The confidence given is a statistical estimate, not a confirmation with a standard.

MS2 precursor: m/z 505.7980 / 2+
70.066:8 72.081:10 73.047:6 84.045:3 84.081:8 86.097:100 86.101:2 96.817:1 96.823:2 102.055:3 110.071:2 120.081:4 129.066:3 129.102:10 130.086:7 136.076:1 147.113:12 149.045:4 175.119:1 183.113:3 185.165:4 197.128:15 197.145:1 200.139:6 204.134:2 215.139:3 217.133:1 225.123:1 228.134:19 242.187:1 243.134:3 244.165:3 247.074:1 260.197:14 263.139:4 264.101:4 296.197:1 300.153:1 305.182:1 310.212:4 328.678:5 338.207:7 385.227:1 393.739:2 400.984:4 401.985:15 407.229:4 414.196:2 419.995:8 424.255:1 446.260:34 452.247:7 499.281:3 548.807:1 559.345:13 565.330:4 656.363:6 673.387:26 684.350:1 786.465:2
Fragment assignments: {"147.113": "y1", "260.197": "y2", "446.260": "y4", "559.345": "y5", "673.387": "y6", "786.465": "y7", "393.739": "y7^2+", "225.123": "b2", "338.207": "b3", "452.247": "b4", "565.330": "b5", "129.102": "y1-H2O", "130.086": "y1-NH3", "242.187": "y2-H2O", "656.363": "y6-NH3", "385.227": "y7-NH3^2+", "84.045": "a1", "197.128": "a2", "310.212": "a3", "424.255": "a4", "200.139": "IN-CO internal", "215.139": "EL-CO internal", "228.134": "IN internal", "243.134": "EL internal", "300.153": "IGE internal", "414.196": "NIGE internal", "84.081": "imm K-NH3", "86.097": "imm L/I", "102.055": "imm E"}
Ranking:
1) (pyro)-QIINIGELK: 99%
Mods: cyclisation to pyroglutamate on the N-terminus
Molecular formula: C46H79N11O14
Calculated mass: 1009.5808 Da
Backbone bonds with an ion: 6 of 8
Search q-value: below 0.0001
Protein: Imidazole glycerol phosphate synthase subunit HisF (hisF, P60665)
Location: 237-245
Organism: Escherichia coli
Precursor neutral mass: 1009.581 Da
Order not fixed by the main ion series: Q1-I2, G6-E7

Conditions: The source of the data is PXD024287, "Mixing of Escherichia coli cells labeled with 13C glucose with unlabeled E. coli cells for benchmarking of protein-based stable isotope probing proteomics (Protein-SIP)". Organism(s): Escherichia coli. Proteins were proteolysed with trypsin. Fragment spectra were generated by HCD and measured on Q Exactive Plus.